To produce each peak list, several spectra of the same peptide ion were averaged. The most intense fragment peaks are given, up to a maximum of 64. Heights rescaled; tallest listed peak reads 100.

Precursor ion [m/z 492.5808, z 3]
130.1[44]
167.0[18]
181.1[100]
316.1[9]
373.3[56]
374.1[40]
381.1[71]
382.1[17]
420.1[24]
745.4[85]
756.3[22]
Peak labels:
ion	m/z
y3 +SFK	381.1
y5++ +IH	316.1
y6 +N	745.4
y6++	373.3
y1-NH3	130.1
y3 isotope	382.1
Proposed sequence: EPNNLYNIHSFK - highly likely, 90%
Mods: none
Chemical formula: C67H98N18O20
Monoisotopic mass: 1474.7205 Da
Explained intensity: 58%
Stretches of unproven order: E1-Y6, I8-H9, S10-K12

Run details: The sample is from Zea mays. For these spectra the fragmentation method was HCD. Expect fragment mass errors of up to 0.5 m/z.